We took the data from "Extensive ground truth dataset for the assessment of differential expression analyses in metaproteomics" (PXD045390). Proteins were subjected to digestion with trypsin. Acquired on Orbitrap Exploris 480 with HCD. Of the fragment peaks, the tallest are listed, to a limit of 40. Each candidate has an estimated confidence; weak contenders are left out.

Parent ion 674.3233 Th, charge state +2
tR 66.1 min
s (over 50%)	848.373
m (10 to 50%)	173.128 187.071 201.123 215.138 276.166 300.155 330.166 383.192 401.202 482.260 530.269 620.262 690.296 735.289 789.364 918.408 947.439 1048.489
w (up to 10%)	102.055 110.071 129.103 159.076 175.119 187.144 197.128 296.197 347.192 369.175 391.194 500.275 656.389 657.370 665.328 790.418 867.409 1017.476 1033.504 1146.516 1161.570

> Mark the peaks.
175.119 (y1+), 276.166 (y2+), 391.194 (y3+), 620.262 (y5+), 735.289 (y6+), 848.373 (y7+), 947.439 (y8+), 1048.489 (y9+), 1161.570 (y10+), 187.071 (b2+), 300.155 (b3+), 401.202 (b4+), 500.275 (b5+), 383.192 (b4-H2O+), 482.260 (b5-H2O+), 159.076 (a2+), 173.128 (internal TV-CO), 187.144 (internal IT-CO), 197.128 (internal IT-H2O), 201.123 (internal TV), 215.138 (internal IT), 102.055 (immonium E)

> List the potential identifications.
GEITVLDNDDTR (0.99)